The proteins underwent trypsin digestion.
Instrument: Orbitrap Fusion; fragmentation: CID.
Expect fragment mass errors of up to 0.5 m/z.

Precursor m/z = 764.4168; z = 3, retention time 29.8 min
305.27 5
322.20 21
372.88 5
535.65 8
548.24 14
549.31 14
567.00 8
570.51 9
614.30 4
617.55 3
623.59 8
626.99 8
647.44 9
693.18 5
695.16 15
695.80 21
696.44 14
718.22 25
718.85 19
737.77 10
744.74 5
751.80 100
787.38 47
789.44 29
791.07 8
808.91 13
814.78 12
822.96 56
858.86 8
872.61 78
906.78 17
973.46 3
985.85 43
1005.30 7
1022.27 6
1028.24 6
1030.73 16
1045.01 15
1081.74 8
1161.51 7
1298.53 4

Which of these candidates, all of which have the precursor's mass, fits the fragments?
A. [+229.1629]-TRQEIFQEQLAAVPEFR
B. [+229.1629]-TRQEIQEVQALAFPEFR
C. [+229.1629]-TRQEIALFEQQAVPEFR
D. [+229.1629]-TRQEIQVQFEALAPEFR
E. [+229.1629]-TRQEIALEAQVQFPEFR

[+229.1629]-TRQEIFQEQLAAVPEFR, candidate A.

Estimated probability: 99%
Peak labels: y(2)-NH3 at 305.27, y(2) at 322.20, b(4)++ at 372.88, y(4) at 548.24, b(7)++ at 567.00, y(5) at 647.44, b(9)++ at 695.80, y(12)++ or y(6) at 718.22, b(10)++ at 751.80, b(11)++ at 787.38, y(7) at 789.44, b(12)++ at 822.96, b(13)++ at 872.61, b(15)++ at 985.85, y(9) at 1030.73